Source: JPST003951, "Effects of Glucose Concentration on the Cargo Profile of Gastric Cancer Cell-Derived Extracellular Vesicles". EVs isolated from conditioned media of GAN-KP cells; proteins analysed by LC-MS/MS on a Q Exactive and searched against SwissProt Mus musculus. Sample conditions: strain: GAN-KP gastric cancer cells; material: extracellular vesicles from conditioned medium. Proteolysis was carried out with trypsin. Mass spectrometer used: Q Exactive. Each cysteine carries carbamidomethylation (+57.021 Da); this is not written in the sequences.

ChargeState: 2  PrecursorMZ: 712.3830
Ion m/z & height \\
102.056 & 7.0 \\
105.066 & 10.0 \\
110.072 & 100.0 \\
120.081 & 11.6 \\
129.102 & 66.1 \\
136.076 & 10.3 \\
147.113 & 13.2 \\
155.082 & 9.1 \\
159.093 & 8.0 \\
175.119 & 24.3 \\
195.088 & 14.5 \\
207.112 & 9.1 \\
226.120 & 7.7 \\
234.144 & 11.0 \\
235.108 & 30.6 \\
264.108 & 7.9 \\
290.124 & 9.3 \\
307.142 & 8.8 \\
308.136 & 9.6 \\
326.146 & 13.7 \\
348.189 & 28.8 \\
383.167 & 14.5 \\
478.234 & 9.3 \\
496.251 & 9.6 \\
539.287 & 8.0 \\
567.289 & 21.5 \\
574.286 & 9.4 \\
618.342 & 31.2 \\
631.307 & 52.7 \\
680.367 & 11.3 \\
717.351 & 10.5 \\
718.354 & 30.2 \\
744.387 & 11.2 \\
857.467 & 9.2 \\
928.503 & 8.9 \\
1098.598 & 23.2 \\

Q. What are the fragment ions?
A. y1 +K = 147.113 | y2 +S = 234.144 | y3 +N = 348.189 | y5 +PE = 574.286 | y6 +G = 631.307 | y7 +L = 744.387 | y8 +I = 857.467 | y9 +A = 928.503 | y11 +GL = 1098.598 | y12++ +H = 618.342 | b3 +STH = 326.146 | b4 +G = 383.167 | b5 +L = 496.251 | b6 +A = 567.289 | b7 +I = 680.367 | y1-H2O = 129.102 | b3-H2O = 308.136 | b5-H2O = 478.234 | int GP = 155.082 | int HG = 195.088 | imm(E) = 102.056 | imm(H) = 110.072

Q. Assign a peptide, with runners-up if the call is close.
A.
  STHGLAILGPENSK, firm